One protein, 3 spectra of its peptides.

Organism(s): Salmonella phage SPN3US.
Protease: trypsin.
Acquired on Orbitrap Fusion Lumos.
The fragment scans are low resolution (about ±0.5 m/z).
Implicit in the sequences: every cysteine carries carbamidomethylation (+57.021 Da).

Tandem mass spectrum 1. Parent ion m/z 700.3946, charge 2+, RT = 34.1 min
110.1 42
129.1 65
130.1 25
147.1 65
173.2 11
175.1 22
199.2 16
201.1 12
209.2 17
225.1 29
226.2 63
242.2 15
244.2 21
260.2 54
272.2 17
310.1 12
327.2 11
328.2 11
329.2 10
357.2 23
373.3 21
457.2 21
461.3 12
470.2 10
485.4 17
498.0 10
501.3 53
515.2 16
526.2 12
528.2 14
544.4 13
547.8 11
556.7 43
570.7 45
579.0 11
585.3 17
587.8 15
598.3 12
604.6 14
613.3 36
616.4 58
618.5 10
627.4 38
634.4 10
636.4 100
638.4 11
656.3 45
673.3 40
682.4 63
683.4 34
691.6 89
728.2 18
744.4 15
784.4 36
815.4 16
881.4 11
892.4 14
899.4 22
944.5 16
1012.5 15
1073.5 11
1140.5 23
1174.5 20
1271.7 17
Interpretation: KPTEEAKDGALIK
Conf.: 99%
Peak annotations:
110.1 42 unknown
129.1 65 y1-H2O
130.1 25 unknown
147.1 65 y1
173.2 11 unknown
175.1 22 unknown
199.2 16 unknown
201.1 12 unknown
209.2 17 b2-NH3
225.1 29 unknown
226.2 63 b2
242.2 15 y2-H2O
244.2 21 unknown
260.2 54 y2
272.2 17 unknown
310.1 12 b3-NH3
327.2 11 b3
328.2 11 unknown
329.2 10 unknown
357.2 23 unknown
373.3 21 y3
457.2 21 unknown
461.3 12 unknown
470.2 10 unknown
485.4 17 unknown
498.0 10 unknown
501.3 53 y5
515.2 16 unknown
526.2 12 unknown
528.2 14 unknown
544.4 13 unknown
547.8 11 unknown
556.7 43 unknown
570.7 45 b11²⁺
579.0 11 unknown
585.3 17 b5
587.8 15 y11²⁺
598.3 12 y6-H2O
604.6 14 unknown
613.3 36 unknown
616.4 58 y6
618.5 10 unknown
627.4 38 b12²⁺ or y12-H2O²⁺
634.4 10 unknown
636.4 100 y12²⁺
638.4 11 unknown
656.3 45 b6
673.3 40 unknown
682.4 63 unknown
683.4 34 unknown
691.6 89 precursor-H2O²⁺
728.2 18 unknown
744.4 15 y7
784.4 36 b7
815.4 16 y8
881.4 11 b8-H2O
892.4 14 unknown
899.4 22 b8
944.5 16 y9
1012.5 15 unknown
1073.5 11 y10
1140.5 23 b11
1174.5 20 y11
1271.7 17 y12

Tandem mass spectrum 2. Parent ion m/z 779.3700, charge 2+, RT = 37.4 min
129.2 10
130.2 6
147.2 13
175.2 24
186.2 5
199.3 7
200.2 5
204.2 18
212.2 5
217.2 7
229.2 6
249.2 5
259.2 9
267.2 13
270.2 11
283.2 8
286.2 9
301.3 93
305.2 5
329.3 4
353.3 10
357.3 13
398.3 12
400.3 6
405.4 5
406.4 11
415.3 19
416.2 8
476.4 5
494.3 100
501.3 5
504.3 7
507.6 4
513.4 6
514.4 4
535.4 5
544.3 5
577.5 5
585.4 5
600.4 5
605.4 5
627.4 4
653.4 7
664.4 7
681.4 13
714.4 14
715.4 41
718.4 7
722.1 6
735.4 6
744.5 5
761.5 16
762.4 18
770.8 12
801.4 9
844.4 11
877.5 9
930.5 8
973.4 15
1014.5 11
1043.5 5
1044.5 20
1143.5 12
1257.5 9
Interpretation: DTAQQHYEAVNPGK
Conf.: 99%
Peak annotations:
129.2 10 y1-H2O
130.2 6 unknown
147.2 13 y1
175.2 24 unknown
186.2 5 y2-H2O
199.3 7 unknown
200.2 5 unknown
204.2 18 y2
212.2 5 unknown
217.2 7 b2
229.2 6 unknown
249.2 5 unknown
259.2 9 unknown
267.2 13 unknown
270.2 11 b3-H2O
283.2 8 y3-H2O
286.2 9 unknown
301.3 93 y3
305.2 5 unknown
329.3 4 unknown
353.3 10 unknown
357.3 13 unknown
398.3 12 y4-NH3 or b4-H2O
400.3 6 unknown
405.4 5 unknown
406.4 11 unknown
415.3 19 y4
416.2 8 b4
476.4 5 unknown
494.3 100 unknown
501.3 5 unknown
504.3 7 unknown
507.6 4 unknown
513.4 6 unknown
514.4 4 unknown
535.4 5 unknown
544.3 5 b5
577.5 5 unknown
585.4 5 y6
600.4 5 unknown
605.4 5 unknown
627.4 4 unknown
653.4 7 a6
664.4 7 b6-NH3
681.4 13 b6
714.4 14 y7
715.4 41 unknown
718.4 7 unknown
722.1 6 y13²⁺
735.4 6 unknown
744.5 5 unknown
761.5 16 unknown
762.4 18 unknown
770.8 12 unknown
801.4 9 unknown
844.4 11 b7
877.5 9 y8
930.5 8 unknown
973.4 15 b8
1014.5 11 y9
1043.5 5 unknown
1044.5 20 b9
1143.5 12 b10
1257.5 9 b11

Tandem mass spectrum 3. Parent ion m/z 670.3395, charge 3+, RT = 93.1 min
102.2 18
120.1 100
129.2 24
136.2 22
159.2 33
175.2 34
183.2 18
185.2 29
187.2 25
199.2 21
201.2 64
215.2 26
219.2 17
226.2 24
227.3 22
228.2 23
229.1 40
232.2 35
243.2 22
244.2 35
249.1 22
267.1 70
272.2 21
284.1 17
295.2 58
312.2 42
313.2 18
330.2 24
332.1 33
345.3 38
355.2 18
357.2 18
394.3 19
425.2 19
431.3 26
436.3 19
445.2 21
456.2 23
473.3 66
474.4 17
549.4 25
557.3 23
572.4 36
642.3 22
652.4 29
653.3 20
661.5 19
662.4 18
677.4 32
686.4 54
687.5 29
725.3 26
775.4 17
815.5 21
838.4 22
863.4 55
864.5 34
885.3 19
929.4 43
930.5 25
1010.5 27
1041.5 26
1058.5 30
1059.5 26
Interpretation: FFVSEDIIENENVQLGR
Conf.: 99%
Peak annotations:
102.2 18 unknown
120.1 100 imm(F)
129.2 24 unknown
136.2 22 unknown
159.2 33 unknown
175.2 34 y1
183.2 18 unknown
185.2 29 unknown
187.2 25 unknown
199.2 21 unknown
201.2 64 unknown
215.2 26 y2-NH3
219.2 17 unknown
226.2 24 unknown
227.3 22 unknown
228.2 23 unknown
229.1 40 unknown
232.2 35 y2
243.2 22 unknown
244.2 35 unknown
249.1 22 unknown
267.1 70 a2
272.2 21 unknown
284.1 17 unknown
295.2 58 b2
312.2 42 unknown
313.2 18 unknown
330.2 24 unknown
332.1 33 unknown
345.3 38 y3
355.2 18 unknown
357.2 18 unknown
394.3 19 b3
425.2 19 unknown
431.3 26 unknown
436.3 19 unknown
445.2 21 unknown
456.2 23 y4-NH3 or y8-H2O²⁺
473.3 66 y4
474.4 17 y4 isotope
549.4 25 unknown
557.3 23 unknown
572.4 36 y5
642.3 22 unknown
652.4 29 unknown
653.3 20 unknown
661.5 19 unknown
662.4 18 unknown
677.4 32 unknown
686.4 54 y6
687.5 29 y6 isotope
725.3 26 b6
775.4 17 unknown
815.5 21 y7
838.4 22 b7
863.4 55 unknown
864.5 34 unknown
885.3 19 unknown
929.4 43 y8
930.5 25 y8 isotope
1010.5 27 unknown
1041.5 26 y9-NH3
1058.5 30 y9
1059.5 26 unknown

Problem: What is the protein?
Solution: Putative major capsid protein (SPN3US_0075, G5DEG8).

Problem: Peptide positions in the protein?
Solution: DTAQQHYEAVNPGK (54-67), FFVSEDIIENENVQLGR (235-251), KPTEEAKDGALIK (304-316).

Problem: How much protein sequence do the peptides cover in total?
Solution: 44 of 766 residues covered (6%).